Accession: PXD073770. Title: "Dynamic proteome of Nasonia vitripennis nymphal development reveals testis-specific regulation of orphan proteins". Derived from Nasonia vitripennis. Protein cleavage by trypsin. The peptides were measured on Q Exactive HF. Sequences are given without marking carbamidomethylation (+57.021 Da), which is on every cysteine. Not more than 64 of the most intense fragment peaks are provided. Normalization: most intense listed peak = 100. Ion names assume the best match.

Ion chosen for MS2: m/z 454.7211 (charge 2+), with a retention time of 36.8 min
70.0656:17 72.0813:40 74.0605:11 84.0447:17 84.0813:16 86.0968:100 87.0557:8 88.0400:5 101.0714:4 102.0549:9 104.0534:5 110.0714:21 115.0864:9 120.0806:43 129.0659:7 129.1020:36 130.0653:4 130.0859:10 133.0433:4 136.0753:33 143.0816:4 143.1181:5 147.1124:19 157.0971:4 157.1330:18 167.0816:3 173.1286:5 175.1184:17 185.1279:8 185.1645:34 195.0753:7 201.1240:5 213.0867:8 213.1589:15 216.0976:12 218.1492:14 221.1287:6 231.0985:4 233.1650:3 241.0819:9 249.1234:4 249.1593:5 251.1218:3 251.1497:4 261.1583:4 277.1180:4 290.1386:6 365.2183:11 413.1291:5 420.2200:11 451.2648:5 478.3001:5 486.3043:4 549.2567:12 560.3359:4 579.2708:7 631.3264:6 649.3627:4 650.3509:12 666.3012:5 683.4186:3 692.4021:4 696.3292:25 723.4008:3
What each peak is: 147.11: y1 +K, 218.15: y2 +A, 365.22: y3 +F, 478.30: y4 +I, 650.35: y6 +GD, 129.10: y1-H2O, 130.09: y1-NH3, 201.12: y2-NH3, 241.08: b2-H2O, 413.13: b4-H2O, 102.05: a1, 231.10: a2, 84.04: immonium E-H2O, 84.08: immonium K-NH3, 86.10: immonium L/I, 88.04: immonium D, 120.08: immonium F
Candidate: EEGDIFAK (very high, 99%)
Theoretical neutral mass: 907.4287 Da
Source protein: Large ribosomal subunit protein eL6 (A0A7M7QWL5)
Neutral mass: 907.428 Da